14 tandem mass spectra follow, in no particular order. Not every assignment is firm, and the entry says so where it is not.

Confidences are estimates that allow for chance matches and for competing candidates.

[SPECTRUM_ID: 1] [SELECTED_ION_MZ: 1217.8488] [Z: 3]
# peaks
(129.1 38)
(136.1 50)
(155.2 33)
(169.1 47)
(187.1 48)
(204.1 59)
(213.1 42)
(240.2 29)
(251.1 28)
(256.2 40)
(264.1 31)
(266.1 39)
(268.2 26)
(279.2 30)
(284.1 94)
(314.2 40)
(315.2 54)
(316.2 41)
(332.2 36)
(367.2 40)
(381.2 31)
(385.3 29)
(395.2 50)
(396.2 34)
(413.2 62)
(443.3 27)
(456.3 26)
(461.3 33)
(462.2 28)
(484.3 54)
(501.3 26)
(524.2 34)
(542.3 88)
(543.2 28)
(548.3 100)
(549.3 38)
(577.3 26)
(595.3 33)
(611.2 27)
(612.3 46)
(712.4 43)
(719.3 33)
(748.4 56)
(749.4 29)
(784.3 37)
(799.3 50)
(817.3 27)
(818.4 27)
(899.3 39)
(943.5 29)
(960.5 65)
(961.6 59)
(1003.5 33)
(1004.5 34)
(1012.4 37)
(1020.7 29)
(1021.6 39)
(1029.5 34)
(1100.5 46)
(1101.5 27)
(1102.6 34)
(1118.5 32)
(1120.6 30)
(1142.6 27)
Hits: none found
Neutral mass: 3650.525 Da

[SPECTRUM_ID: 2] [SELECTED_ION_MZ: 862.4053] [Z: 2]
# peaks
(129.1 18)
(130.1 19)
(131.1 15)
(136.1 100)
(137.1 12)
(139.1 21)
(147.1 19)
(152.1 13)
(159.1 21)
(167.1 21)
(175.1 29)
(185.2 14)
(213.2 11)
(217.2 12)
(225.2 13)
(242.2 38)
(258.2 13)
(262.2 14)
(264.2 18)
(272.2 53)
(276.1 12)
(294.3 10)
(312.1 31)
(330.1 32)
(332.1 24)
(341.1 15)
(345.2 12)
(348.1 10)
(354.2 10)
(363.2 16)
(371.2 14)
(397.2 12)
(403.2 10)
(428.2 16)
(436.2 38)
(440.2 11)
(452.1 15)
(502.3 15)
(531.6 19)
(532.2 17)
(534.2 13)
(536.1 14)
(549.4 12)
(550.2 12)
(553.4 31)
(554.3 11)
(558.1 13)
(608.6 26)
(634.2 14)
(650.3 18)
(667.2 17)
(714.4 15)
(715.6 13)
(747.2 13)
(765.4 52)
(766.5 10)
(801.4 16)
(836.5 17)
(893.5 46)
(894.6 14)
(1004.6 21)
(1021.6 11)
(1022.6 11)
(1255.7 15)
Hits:
  LQESFQGAPDVIS(+79.97)PR (confidence 99%)
Share of listed intensity explained: 31%
Neutral mass: 1722.796 Da
Peaks accounted for: 175.1 [y1], 225.2 [b2-NH3], 242.2 [b2], 272.2 [y2], 341.1 [y3-H3PO4], 354.2 [b3-NH3], 371.2 [b3], 440.2 [b4-H2O], 534.2 [y4-H2O], 553.4 [y5-H3PO4], 554.3 [y5-H3PO4 13C], 765.4 [y7-H3PO4], 836.5 [y8-H3PO4], 893.5 [y9-H3PO4], 894.6 [y9-H3PO4 13C], 1021.6 [y10-H3PO4], 1255.7 [y12-H3PO4]

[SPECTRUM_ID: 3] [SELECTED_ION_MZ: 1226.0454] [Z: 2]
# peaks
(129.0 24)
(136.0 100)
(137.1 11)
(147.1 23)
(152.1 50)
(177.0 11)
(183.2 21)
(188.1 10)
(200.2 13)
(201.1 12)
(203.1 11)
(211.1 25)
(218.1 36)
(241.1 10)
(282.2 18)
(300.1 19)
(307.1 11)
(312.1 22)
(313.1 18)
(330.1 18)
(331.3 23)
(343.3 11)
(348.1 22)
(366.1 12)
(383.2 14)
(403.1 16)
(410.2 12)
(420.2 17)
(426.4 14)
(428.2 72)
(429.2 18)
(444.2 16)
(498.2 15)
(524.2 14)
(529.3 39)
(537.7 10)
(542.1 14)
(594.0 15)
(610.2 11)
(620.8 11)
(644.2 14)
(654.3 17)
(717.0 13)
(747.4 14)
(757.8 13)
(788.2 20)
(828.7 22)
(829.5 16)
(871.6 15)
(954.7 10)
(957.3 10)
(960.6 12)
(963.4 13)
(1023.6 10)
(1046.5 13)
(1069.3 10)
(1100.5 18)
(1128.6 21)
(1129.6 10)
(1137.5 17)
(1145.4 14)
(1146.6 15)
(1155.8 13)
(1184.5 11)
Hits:
  LDNT(+79.97)PASPPRS(+79.97)PTEPSDTPIAK (confidence 45%)
  LDNTPAS(+79.97)PPRS(+79.97)PTEPSDTPIAK (confidence 35%)
  LDNT(+79.97)PASPPRSPT(+79.97)EPSDTPIAK (confidence 5%)
  LDNTPASPPRS(+79.97)PT(+79.97)EPSDTPIAK (confidence 5%)
Neutral mass: 2450.076 Da
Peaks accounted for (first sequence): 129.0 [y1-H2O], 147.1 [y1], 200.2 [y2-H2O], 211.1 [b2-H2O], 218.1 [y2], 331.3 [y3], 410.2 [y4-H2O], 428.2 [y4], 429.2 [y4 13C], 524.2 [b4], 529.3 [y5], 644.2 [y6], 963.4 [b18-H3PO4++]

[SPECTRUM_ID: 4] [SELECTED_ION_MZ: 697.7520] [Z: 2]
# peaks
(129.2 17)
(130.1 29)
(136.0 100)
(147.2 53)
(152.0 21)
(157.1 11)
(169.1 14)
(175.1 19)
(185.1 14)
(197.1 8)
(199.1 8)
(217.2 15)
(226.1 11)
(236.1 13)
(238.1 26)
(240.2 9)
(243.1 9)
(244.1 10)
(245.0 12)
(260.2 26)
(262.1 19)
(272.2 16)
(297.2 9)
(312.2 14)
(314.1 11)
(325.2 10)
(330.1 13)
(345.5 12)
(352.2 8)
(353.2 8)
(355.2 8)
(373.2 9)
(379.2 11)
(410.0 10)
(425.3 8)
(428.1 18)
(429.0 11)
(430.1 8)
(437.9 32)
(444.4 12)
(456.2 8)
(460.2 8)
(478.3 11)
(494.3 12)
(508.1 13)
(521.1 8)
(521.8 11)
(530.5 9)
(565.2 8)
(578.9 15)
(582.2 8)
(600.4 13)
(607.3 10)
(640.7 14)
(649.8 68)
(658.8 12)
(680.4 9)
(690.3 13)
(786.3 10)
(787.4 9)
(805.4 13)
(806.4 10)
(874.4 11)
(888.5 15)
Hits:
  S(+79.97)APSS(+79.97)PTLDCEK (confidence 80%)
  SAPS(+79.97)S(+79.97)PTLDCEK (confidence 15%)
Neutral mass: 1393.489 Da
Peaks accounted for (first sequence): 129.2 [y1-H2O], 130.1 [y1-NH3], 147.2 [y1], 238.1 [b3-H3PO4], 325.2 [b4-H3PO4], 379.2 [y3], 437.9 [y8-H3PO4++], 494.3 [y4], 521.1 [y9-H2O++], 578.9 [y10++], 607.3 [y5], 690.3 [b7-H3PO4 or y6-H2O], 805.4 [y7], 874.4 [y8-H3PO4]

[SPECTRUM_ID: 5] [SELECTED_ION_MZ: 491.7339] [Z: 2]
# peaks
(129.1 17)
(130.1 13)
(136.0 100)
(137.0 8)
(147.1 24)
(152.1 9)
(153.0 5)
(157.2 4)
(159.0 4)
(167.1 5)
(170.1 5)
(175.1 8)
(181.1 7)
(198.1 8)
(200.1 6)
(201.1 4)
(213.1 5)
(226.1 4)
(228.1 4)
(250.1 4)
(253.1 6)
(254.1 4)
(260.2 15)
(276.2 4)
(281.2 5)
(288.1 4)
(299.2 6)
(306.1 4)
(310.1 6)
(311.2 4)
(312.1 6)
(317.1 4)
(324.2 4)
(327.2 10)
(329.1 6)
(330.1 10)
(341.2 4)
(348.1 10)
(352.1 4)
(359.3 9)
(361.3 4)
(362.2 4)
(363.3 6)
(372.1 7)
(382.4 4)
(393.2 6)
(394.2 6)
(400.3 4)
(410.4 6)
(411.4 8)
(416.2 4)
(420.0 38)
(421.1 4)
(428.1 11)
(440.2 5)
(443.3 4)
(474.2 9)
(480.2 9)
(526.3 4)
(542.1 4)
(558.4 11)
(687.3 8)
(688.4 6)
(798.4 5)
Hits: unknown
Neutral mass: 981.453 Da

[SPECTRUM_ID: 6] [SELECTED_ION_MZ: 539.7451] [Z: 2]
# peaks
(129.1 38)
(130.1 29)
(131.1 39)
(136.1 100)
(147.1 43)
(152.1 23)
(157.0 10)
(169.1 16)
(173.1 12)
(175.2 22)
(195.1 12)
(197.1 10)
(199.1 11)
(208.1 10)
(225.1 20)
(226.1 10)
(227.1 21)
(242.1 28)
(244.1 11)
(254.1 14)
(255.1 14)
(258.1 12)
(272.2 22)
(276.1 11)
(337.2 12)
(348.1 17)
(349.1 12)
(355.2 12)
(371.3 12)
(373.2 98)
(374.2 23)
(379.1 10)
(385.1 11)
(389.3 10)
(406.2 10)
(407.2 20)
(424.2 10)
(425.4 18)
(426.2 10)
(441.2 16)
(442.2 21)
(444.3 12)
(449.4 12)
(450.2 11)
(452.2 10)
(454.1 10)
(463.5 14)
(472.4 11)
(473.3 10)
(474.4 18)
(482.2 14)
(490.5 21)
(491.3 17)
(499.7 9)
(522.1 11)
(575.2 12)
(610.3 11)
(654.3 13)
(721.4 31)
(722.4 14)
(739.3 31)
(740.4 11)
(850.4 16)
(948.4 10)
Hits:
  LQES(+79.97)PAPEK (confidence 99%)
Share of listed intensity explained: 29%
Neutral mass: 1077.476 Da
Peaks accounted for: 129.1 [y1-H2O], 147.1 [y1], 225.1 [b2-NH3], 242.1 [b2], 258.1 [y2-H2O], 276.1 [y2], 371.3 [b3], 373.2 [y3], 374.2 [y3 13C], 444.3 [y4], 610.3 [y6-H3PO4], 739.3 [y7-H3PO4], 740.4 [y7-H3PO4 13C]

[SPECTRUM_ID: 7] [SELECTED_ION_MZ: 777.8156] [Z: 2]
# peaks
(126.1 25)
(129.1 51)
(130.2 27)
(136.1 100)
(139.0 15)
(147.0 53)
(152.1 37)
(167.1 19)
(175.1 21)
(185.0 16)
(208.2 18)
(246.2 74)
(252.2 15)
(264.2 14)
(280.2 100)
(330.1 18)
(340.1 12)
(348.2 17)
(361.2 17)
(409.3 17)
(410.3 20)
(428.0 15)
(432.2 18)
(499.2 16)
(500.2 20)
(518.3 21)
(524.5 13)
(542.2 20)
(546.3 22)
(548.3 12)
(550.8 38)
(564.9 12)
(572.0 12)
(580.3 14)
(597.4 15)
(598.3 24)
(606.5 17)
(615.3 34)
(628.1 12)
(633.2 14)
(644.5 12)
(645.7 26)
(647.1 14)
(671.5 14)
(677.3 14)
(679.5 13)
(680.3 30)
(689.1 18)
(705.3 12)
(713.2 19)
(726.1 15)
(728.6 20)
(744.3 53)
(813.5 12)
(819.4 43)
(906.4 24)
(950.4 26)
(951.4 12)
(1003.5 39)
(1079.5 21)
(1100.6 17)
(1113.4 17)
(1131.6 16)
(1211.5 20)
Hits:
  S(+79.97)PLEHS(+79.97)PSQADVK (confidence 98%)
Share of listed intensity explained: 38%
Neutral mass: 1553.617 Da
Peaks accounted for: 129.1 [y1-H2O], 147.0 [y1], 167.1 [b2-H3PO4], 246.2 [y2], 280.2 [b3-H3PO4], 361.2 [y3], 409.3 [b4-H3PO4], 432.2 [y4], 542.2 [y5-H2O], 546.3 [b5-H3PO4], 606.5 [b11-H3PO4++], 647.1 [y6], 713.2 [b6-H3PO4], 744.3 [y7], 813.5 [y8-H3PO4], 950.4 [y9-H3PO4], 951.4 [y9-H3PO4 13C], 1079.5 [y10-H3PO4], 1211.5 [b11-H3PO4]

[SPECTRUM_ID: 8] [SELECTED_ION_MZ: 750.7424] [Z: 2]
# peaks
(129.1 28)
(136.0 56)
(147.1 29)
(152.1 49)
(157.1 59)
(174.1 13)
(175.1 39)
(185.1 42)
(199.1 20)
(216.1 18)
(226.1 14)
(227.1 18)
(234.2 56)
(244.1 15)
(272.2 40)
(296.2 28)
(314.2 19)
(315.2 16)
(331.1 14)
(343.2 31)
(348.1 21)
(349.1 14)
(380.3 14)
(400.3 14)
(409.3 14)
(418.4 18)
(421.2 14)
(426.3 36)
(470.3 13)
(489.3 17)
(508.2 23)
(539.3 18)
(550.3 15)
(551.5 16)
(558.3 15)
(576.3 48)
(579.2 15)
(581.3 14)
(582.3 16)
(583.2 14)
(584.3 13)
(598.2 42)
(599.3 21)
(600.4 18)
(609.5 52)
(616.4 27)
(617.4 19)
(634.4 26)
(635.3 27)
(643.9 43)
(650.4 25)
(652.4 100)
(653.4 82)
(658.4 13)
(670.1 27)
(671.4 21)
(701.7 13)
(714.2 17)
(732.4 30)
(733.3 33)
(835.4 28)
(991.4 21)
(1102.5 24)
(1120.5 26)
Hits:
  SPES(+79.97)SGSDSAS(+79.97)DSK (confidence 50%)
  SPESS(+79.97)GSDSAS(+79.97)DSK (confidence 15%)
  SPES(+79.97)SGSDS(+79.97)ASDSK (confidence 10%)
Neutral mass: 1499.470 Da
Peaks accounted for (first sequence): 129.1 [y1-H2O], 147.1 [y1], 157.1 [a2], 185.1 [b2], 216.1 [y2-H2O], 234.2 [y2], 296.2 [b3-H2O], 314.2 [b3], 418.4 [y9-H3PO4++ or y4-H3PO4], 470.3 [b5-H3PO4], 489.3 [y5-H3PO4], 576.3 [y6-H3PO4], 835.4 [y9-H3PO4]

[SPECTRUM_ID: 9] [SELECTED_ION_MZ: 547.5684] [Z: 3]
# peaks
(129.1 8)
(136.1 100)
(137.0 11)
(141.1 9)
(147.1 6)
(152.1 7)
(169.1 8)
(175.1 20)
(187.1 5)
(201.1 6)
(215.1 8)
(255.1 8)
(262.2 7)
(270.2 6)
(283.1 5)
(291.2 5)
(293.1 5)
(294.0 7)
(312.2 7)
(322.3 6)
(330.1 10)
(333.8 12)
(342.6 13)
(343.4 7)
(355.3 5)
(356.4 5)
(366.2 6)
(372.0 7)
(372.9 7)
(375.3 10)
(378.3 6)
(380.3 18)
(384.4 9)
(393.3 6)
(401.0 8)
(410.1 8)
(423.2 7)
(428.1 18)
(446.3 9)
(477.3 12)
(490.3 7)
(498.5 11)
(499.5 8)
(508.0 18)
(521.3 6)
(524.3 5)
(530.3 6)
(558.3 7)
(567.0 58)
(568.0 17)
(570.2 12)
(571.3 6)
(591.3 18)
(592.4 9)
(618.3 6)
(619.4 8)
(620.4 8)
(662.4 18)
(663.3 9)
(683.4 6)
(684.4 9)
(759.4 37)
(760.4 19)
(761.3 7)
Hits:
  EGSQGELT(+79.97)PANSQSR (confidence 85%)
  EGS(+79.97)QGELTPANSQSR (confidence 10%)
Share of listed intensity explained: 30%
Neutral mass: 1639.683 Da
Peaks accounted for (first sequence): 169.1 [b2-H2O], 175.1 [y1], 187.1 [b2], 262.2 [y2], 380.3 [y7++], 477.3 [y4], 490.3 [b9++], 570.2 [b6-H2O], 591.3 [y5], 592.4 [y5 13C], 620.4 [y11++], 662.4 [y6], 663.3 [y6 13C], 683.4 [b7-H2O], 684.4 [y12++], 759.4 [y7], 760.4 [y7 13C]

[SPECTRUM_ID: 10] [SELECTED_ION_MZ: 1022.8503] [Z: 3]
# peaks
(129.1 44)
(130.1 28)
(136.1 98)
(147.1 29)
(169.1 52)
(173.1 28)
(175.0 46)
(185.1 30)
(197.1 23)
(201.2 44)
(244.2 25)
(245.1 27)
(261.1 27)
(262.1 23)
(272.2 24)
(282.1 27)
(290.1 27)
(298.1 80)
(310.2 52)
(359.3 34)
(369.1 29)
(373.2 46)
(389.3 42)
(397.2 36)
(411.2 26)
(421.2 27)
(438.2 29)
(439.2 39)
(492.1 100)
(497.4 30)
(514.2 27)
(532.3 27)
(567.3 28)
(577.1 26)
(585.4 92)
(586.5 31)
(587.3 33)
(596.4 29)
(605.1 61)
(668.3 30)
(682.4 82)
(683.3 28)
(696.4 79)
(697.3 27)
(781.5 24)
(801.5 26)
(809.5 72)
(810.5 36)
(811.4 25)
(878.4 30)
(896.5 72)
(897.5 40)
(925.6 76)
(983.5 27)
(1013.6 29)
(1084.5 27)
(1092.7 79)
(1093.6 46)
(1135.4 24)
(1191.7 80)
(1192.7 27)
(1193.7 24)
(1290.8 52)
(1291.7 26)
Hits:
  ASALSEHISPVVVIPAEVSS(+79.97)PDSEPVLEK (confidence 70%)
  ASALSEHISPVVVIPAEVS(+79.97)SPDSEPVLEK (confidence 25%)
Neutral mass: 3065.529 Da
Peaks accounted for (first sequence): 129.1 [y1-H2O], 147.1 [y1], 389.3 [y3], 497.4 [b10++], 585.4 [y5], 586.5 [y5 13C], 596.4 [b12++], 696.4 [b7], 697.3 [b7 13C], 781.5 [a8], 801.5 [y7], 809.5 [b8], 810.5 [b8 13C], 878.4 [b9-H2O], 896.5 [b9], 897.5 [b9 13C], 1013.6 [y9], 1084.5 [b22-H3PO4++], 1092.7 [b11], 1093.6 [b11 13C], 1191.7 [b12]

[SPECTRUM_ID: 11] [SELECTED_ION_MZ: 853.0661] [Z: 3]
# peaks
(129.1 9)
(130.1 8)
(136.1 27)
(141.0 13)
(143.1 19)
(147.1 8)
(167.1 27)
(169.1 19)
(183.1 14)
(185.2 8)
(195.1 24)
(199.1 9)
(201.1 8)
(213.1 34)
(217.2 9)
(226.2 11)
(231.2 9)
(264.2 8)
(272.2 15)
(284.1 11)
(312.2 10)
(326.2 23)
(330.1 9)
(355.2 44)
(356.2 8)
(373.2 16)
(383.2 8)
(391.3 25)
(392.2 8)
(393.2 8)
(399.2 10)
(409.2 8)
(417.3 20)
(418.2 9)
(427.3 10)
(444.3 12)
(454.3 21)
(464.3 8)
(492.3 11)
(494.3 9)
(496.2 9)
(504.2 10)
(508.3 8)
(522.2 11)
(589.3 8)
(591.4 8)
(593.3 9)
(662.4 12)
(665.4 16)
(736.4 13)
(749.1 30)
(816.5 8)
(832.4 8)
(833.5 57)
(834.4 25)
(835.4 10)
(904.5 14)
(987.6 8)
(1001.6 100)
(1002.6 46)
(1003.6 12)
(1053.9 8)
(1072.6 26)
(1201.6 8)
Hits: none found
Neutral mass: 2556.176 Da

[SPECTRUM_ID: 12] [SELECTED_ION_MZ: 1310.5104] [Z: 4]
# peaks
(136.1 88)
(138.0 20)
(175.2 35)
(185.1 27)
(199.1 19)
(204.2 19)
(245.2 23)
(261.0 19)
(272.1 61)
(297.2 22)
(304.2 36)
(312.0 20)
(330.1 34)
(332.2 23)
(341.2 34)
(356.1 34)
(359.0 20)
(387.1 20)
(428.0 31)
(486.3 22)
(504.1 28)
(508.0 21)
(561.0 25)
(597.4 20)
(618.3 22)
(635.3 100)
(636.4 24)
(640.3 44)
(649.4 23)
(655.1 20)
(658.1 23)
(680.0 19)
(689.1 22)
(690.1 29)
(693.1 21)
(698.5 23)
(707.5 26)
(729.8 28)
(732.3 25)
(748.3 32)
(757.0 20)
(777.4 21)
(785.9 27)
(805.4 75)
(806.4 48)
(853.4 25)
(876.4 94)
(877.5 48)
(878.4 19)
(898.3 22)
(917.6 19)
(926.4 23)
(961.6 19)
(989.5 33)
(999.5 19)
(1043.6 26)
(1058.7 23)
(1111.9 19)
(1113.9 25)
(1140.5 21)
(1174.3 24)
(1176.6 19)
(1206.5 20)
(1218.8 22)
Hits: none found
Neutral mass: 5238.012 Da

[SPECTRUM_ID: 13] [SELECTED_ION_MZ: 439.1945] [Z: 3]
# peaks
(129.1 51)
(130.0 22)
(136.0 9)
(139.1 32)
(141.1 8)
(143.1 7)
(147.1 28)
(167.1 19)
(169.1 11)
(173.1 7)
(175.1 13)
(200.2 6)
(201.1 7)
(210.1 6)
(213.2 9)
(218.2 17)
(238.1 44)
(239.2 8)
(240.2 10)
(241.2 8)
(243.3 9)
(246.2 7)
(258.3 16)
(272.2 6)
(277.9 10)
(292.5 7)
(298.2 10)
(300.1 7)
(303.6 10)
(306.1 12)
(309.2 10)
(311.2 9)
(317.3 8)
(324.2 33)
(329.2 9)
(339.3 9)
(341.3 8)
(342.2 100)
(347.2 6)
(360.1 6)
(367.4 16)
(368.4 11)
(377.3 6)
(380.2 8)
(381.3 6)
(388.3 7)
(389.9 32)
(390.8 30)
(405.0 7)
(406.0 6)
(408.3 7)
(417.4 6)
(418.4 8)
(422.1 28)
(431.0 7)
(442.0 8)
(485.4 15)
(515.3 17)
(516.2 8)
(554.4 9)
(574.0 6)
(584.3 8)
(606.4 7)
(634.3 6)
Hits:
  S(+79.97)PAEAKS(+79.97)PAAVK (confidence 99%)
Share of listed intensity explained: 25%
Neutral mass: 1314.562 Da
Peaks accounted for: 129.1 [y1-H2O], 147.1 [y1], 167.1 [b2-H3PO4], 238.1 [b3-H3PO4], 243.3 [y5++], 246.2 [y2], 317.3 [y3], 367.4 [b7-H3PO4++], 377.3 [y8-H3PO4++], 388.3 [y4], 442.0 [y9-H3PO4++], 485.4 [y5]

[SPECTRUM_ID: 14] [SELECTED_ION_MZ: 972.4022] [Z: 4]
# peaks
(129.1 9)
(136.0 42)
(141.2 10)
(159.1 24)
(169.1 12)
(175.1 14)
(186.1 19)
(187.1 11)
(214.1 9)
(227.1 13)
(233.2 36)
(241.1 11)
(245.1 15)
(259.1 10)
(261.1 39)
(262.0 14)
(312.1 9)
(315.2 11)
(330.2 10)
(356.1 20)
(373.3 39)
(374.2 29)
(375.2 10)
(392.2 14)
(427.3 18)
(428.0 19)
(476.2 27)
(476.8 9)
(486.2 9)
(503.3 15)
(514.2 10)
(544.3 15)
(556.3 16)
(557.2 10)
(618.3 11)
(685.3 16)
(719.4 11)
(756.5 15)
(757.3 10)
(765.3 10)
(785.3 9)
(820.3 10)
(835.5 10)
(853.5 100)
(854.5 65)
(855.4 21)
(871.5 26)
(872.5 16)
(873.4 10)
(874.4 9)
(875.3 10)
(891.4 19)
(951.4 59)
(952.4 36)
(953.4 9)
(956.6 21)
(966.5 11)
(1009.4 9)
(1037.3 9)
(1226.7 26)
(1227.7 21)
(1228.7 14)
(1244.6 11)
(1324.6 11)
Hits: unidentified
Neutral mass: 3885.580 Da

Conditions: The sample analysed here came from Mus musculus. Spectra were acquired on Orbitrap Fusion Lumos. The fragment scans are low resolution (about ±0.5 m/z).